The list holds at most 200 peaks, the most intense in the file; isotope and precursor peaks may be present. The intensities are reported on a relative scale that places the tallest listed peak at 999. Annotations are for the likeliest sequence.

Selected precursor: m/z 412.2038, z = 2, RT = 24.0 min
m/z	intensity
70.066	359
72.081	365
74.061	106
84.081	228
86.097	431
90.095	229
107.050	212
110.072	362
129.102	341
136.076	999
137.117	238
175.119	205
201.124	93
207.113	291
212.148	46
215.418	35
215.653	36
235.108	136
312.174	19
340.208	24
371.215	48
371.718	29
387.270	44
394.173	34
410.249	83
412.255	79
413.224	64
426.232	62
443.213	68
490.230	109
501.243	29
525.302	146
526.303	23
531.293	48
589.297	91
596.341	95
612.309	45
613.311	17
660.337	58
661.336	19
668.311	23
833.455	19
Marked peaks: immonium Y at 136.076, immonium V at 72.081, a2 at 207.113, y5-CH4SO at 525.302, b2 at 235.108, y4 at 490.230, y6-CH4SO at 596.341, y5 at 589.297, y4-CH4SO at 426.232, y6 at 660.337, y5-CH4SO isotope at 526.303, y6 isotope at 661.336
Match: YAVSM[+15.9949]AR[+10.0083], 0.40; alternatively anything else, 0.60

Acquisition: Sample organism: Mus musculus. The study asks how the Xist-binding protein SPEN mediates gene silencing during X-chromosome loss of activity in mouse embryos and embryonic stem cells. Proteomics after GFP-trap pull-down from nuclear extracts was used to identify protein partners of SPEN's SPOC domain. Conditions of this sample: material: nuclear extract; extract: GFP-trap immunoprecipitate. The digest was prepared with trypsin. Fragmentation was carried out by HCD, with Q Exactive HF-X as the instrument.